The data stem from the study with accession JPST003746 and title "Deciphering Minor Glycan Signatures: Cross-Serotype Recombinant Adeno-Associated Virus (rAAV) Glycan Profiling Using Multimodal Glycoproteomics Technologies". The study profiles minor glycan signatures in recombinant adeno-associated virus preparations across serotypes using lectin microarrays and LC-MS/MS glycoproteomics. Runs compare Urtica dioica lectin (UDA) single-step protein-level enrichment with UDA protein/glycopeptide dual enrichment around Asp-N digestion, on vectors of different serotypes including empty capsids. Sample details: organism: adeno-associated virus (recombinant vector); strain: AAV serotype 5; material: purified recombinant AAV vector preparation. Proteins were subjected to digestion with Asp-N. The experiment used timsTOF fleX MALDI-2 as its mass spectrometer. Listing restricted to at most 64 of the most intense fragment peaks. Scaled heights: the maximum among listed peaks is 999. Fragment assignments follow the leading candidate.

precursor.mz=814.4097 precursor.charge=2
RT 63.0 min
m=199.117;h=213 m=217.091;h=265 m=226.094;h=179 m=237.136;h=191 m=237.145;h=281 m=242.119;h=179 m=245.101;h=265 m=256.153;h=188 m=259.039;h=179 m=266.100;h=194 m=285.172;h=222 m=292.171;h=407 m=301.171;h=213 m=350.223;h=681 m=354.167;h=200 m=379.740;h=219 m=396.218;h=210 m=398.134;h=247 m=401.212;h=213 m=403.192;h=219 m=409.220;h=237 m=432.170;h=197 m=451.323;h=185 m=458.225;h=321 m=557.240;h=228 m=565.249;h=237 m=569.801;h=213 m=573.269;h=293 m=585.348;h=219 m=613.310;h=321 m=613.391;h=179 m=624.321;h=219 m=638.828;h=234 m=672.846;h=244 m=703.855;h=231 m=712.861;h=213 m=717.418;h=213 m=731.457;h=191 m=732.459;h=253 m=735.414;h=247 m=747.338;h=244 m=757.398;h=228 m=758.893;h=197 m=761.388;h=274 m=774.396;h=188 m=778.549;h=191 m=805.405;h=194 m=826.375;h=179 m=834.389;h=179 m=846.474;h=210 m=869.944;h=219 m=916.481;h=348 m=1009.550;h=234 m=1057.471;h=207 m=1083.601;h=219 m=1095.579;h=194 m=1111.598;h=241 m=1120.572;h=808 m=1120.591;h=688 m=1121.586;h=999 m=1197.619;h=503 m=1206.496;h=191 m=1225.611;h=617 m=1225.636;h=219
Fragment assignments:
- 403.192: y3
- 1120.572: y9
- 761.388: b6
- 1225.611: b10
- 613.310: b10^2
- 1197.619: a10
- 805.405: precursor-H2O^2
Proposed peptide: DTYKPRIYTSPTW [very low, 35%]
Precursor neutral mass: 1626.805 Da